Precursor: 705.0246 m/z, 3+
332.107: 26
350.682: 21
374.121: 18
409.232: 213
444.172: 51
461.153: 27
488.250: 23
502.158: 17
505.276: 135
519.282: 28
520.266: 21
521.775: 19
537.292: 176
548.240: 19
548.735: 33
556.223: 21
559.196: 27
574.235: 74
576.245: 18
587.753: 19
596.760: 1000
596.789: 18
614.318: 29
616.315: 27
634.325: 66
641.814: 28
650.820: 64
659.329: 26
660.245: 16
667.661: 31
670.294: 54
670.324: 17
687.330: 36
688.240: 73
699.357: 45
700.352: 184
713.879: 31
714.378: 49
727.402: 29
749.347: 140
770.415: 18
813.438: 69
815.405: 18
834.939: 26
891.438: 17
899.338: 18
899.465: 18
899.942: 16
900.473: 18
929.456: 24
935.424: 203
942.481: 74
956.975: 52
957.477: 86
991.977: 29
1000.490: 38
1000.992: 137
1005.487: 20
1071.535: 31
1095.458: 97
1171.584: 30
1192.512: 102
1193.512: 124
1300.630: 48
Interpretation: LSEDEVK(+57.02)ALEELYQPHR - 70%; or another sequence or form - 30%
Labelled peaks:
332.107: 26 "int(SED)"
350.682: 21 "y5^2+"
374.121: 18 "int(EDE)"
409.232: 213 "y3"
444.172: 51 "?"
461.153: 27 "int(SEDE)"
488.250: 23 "?"
502.158: 17 "?"
505.276: 135 "?"
519.282: 28 "y4-18"
520.266: 21 "y4-17"
521.775: 19 "b9^2+"
537.292: 176 "y4"
548.240: 19 "?"
548.735: 33 "?"
556.223: 21 "b5-18"
559.196: 27 "?"
574.235: 74 "b5"
576.245: 18 "?"
587.753: 19 "?"
596.760: 1000 "?"
596.789: 18 "?"
614.318: 29 "?"
616.315: 27 "?"
634.325: 66 "?"
641.814: 28 "b11-18^2+"
650.820: 64 "b11^2+"
659.329: 26 "?"
660.245: 16 "?"
667.661: 31 "?"
670.294: 54 "?"
670.324: 17 "?"
687.330: 36 "?"
688.240: 73 "?"
699.357: 45 "?"
700.352: 184 "y5"
713.879: 31 "?"
714.378: 49 "?"
727.402: 29 "?"
749.347: 140 "?"
770.415: 18 "y12^2+"
813.438: 69 "y6"
815.405: 18 "?"
834.939: 26 "y13^2+"
891.438: 17 "?"
899.338: 18 "?"
899.465: 18 "?"
899.942: 16 "?"
900.473: 18 "?"
929.456: 24 "b8"
935.424: 203 "?"
942.481: 74 "y7"
956.975: 52 "y15^2+"
957.477: 86 "y15^2+ 13C"
991.977: 29 "y16-17^2+"
1000.490: 38 "y16^2+"
1000.992: 137 "?"
1005.487: 20 "?"
1071.535: 31 "?"
1095.458: 97 "?"
1171.584: 30 "b10"
1192.512: 102 "?"
1193.512: 124 "?"
1300.630: 48 "b11"

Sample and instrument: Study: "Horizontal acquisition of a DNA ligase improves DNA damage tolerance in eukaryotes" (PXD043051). In terms of species, the sample is from Adineta vaga. Conditions of this sample: material: whole animal soluble protein extract. Protease: trypsin. Instrument = timsTOF Pro.